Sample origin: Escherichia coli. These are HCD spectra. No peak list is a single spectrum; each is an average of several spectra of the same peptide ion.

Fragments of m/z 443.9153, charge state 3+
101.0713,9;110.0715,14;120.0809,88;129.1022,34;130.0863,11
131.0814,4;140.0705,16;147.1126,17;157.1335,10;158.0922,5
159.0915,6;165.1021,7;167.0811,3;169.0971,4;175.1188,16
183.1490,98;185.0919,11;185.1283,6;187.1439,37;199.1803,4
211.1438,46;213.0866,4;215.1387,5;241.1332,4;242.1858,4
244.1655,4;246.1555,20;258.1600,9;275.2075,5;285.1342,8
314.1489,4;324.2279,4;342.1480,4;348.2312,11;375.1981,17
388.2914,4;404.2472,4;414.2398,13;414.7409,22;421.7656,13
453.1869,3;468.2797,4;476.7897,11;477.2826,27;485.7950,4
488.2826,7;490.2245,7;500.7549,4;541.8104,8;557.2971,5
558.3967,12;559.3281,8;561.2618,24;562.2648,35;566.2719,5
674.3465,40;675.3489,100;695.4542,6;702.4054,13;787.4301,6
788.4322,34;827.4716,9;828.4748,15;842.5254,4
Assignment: Q[-17.0265]TFQFHGILKK
Probability: 99%
Explained intensity: 29%
Backbone bonds with an ion: 8 of 10
Species: Escherichia coli
Order taken from the database: Q1-T2, G7-I8
Peak identities: 101.07 is Q immonium | 110.07 is H immonium | 120.08 is F immonium | 129.10 is y1-H2O+ | 130.09 is y1-NH3+ | 147.11 is y1+ | 185.09 is a2+ | 213.09 is b2+ | 275.21 is y2+ | 342.15 is b3-H2O+ | 348.23 is y6++ | 388.29 is y3+ | 421.77 is y7++ | 477.28 is y8-NH3++ | 485.80 is y8++ | 558.40 is y5+ | 559.33 is y9++ | 695.45 is y6+ | 842.53 is y7+